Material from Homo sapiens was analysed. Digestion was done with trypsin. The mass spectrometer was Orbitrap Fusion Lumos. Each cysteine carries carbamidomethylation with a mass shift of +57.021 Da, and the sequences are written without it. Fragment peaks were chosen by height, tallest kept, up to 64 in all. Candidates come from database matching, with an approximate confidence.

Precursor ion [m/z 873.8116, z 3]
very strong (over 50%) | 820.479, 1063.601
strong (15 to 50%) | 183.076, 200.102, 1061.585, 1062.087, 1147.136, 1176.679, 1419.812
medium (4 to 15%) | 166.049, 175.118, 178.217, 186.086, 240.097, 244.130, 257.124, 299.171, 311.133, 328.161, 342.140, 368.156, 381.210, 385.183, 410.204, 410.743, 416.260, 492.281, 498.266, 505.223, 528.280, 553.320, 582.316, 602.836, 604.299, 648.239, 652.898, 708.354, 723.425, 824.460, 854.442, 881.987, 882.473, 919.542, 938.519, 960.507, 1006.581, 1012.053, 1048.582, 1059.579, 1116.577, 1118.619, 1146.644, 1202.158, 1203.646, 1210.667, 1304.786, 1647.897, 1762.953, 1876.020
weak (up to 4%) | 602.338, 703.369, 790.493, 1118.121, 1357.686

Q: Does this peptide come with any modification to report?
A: No, none to report.

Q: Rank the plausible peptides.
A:
- AQQGIVFLDEVDKIGSVPGIHQLR	almost certain

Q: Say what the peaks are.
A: y1 175.118; y3 416.260; y4 553.320; y6 723.425; y7 820.479; y7^2 410.743; y8 919.542; y9 1006.581; y10 1063.601; y11 1176.679; y12 1304.786; y12^2 652.898; y13 1419.812; y15 1647.897; y15^2 824.460; y16 1762.953; y16^2 881.987; y17 1876.020; y17^2 938.519; y18^2 1012.053; y19^2 1061.585; y20^2 1118.121; y21^2 1146.644; y22^2 1210.667; b2 200.102; b3 328.161; b4 385.183; b5 498.266; y22-17^2 1202.158; b2-17 183.076; b3-17 311.133; b4-17 368.156; int QG 186.086; int DK 244.130; int QQ 257.124; int QGI 299.171; y19^2 isotope 1062.087; y20^2 isotope 1118.619; y21^2 isotope 1147.136

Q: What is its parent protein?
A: ATP-dependent clpX-like chaperone, mitochondrial (CLPX, O76031), residues 350 to 373.

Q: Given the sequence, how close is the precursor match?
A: theoretical_mz=873.8133; error=-1.9 ppm.